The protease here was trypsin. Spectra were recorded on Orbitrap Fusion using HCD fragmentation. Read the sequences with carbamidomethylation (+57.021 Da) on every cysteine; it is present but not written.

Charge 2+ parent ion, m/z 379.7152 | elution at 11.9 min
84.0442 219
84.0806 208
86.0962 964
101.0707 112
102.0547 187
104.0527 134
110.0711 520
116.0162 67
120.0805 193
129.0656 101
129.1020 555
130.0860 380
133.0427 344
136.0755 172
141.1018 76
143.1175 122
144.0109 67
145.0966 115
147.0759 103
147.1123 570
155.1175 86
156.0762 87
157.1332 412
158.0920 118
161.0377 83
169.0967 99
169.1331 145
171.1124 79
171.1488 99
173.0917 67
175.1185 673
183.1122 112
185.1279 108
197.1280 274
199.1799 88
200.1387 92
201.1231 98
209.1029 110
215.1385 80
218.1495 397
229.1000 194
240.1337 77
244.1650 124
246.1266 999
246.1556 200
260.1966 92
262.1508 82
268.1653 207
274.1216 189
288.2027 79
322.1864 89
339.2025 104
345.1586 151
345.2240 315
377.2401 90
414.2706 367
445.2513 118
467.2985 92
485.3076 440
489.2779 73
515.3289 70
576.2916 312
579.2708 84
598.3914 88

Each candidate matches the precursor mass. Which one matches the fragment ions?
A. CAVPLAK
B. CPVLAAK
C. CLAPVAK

Answer: C, CLAPVAK. Compare the matched b and y ions: 3 for A, 3 for B and 7 for C.

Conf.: 0.98
Fragment matches: 246.1266 [a2] | 86.0962 [L/I immonium] | 147.1123 [y1] | 129.1020 [y1-H2O] | 485.3076 [y5] | 218.1495 [y2] | 130.0860 [y1-NH3] | 414.2706 [y4] | 133.0427 [a1] | 84.0806 [K-NH3 immonium] | 268.1653 [internal-APV] | 274.1216 [b2] | 345.1586 [b3] | 339.2025 [internal-APVA] | 201.1231 [y2-NH3] | 200.1387 [y2-H2O] | 598.3914 [y6]